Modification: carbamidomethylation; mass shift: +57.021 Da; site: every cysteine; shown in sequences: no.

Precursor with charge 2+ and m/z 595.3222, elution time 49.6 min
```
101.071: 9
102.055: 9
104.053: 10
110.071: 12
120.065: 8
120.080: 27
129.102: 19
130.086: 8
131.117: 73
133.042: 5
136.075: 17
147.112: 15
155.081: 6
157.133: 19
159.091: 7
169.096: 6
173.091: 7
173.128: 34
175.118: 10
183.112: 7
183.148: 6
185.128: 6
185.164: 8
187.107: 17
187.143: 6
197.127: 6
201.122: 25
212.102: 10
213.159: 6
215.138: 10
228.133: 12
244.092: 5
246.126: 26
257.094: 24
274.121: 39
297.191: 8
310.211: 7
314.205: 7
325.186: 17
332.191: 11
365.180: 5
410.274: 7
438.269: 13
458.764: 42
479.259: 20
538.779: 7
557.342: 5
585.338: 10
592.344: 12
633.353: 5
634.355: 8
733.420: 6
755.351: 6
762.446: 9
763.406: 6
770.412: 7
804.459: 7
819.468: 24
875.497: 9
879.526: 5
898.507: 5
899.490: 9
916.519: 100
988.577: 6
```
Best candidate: LCPGGLLFNAK
Match probability: 0.99
PTMs: only the fixed ones
Theoretical neutral mass: 1188.6325 Da
Precursor mass error: -2.2 ppm
Bonds covered: 8 of 10
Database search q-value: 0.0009
Measured neutral mass: 1188.630 Da
Stretches of unproven order: G5-L6, N9-A10
Matched peaks: Imm-F at 120.080, y1-H2O at 129.102, y1-NH3 at 130.086, Imm-C(cam) at 133.042, y1 at 147.112, PG internal at 155.081, y2-NH3 at 201.122, PGG internal at 212.102, GGL internal at 228.133, a2 at 246.126, b2 at 274.121, PGGL internal at 325.186, y3 at 332.191, PGGLL internal at 438.269, y9^2 at 458.764, y4 at 479.259, y10^2 at 538.779, PGGLLF internal at 585.338, y5 at 592.344, y7 at 762.446, y8 at 819.468, y9-NH3 at 899.490, y9 at 916.519

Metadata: Sample from Actinia fragacea. Conditions of this sample: extract: SDT buffer protein extract, trypsin digest. Protein digestion was performed with trypsin. Analysis was carried out on Q Exactive HF.